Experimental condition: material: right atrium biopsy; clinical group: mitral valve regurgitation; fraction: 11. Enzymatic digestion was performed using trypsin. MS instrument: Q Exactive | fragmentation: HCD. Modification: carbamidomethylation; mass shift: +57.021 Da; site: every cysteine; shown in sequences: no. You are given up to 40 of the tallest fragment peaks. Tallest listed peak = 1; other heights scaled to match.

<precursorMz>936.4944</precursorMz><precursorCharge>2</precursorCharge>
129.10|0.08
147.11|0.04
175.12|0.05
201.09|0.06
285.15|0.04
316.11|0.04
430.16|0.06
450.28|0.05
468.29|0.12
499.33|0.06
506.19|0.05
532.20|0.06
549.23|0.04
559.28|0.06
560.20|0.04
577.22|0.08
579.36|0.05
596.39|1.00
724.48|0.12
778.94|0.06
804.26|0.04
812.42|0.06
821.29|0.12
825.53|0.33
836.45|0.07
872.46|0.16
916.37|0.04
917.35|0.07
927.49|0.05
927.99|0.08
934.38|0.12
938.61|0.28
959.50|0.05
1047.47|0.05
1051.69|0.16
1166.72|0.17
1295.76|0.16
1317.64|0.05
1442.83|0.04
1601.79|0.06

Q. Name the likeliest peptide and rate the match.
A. AEDNFEDIITKPPVRK
Match confidence: confident, 99%
Other candidates: none

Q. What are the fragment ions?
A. y1-H2O = 129.10 | y1 = 147.11 | b2 = 201.09 | b3 = 316.11 | b4 = 430.16 | PPVR internal = 450.28 | y4 = 499.33 | EDNF internal = 506.19 | a5 = 549.23 | b5-NH3 = 560.20 | b5 = 577.22 | y5-NH3 = 579.36 | y5 = 596.39 | y6 = 724.48 | y13^2 = 778.94 | b7-NH3 = 804.26 | b7 = 821.29 | y7 = 825.53 | y14^2 = 836.45 | b8-H2O = 916.37 | b8-NH3 = 917.35 | precursor-H2O^2 = 927.49 | precursor-NH3^2 = 927.99 | b8 = 934.38 | y8 = 938.61 | b9 = 1047.47 | y9 = 1051.69 | y10 = 1166.72 | y11 = 1295.76 | y12 = 1442.83

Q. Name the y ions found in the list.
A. y1, y4, y5, y6, y7, y8, y9, y10, y11, y12, y13 and y14.

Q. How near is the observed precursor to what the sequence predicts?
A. From the calculated m/z, 936.4967, an error of -2.5 ppm follows.